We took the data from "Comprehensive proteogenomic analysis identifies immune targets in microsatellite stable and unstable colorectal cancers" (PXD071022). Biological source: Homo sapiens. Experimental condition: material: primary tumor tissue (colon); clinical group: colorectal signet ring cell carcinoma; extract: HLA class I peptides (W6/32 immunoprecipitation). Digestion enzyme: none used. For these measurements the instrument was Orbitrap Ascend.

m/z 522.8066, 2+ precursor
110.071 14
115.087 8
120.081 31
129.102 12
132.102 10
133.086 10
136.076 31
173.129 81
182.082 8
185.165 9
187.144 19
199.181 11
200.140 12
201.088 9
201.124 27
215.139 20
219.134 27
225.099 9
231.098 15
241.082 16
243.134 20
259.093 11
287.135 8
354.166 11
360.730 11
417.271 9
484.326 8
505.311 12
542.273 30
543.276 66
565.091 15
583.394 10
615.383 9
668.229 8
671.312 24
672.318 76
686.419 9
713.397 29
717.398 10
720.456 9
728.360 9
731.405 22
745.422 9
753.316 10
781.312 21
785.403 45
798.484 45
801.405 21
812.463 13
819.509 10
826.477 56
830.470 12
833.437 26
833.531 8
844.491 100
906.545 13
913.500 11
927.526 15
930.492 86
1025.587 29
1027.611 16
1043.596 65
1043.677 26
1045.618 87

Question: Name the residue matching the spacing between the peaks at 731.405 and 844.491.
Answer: The interval measures 113.086 and matches leucine or isoleucine (L/I), residue mass 113.084.

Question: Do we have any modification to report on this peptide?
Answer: No.

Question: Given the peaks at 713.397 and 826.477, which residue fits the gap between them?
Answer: Spacing 113.080 -> leucine or isoleucine (L/I), residue mass 113.084.

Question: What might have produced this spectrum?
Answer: SLLERNITV (confident)

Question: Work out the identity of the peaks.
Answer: 844.491 (y7), 173.129 (a2), 826.477 (b7), 798.484 (a7), 713.397 (b6), 201.124 (b2), 219.134 (y2), 731.405 (y6), 927.526 (b8)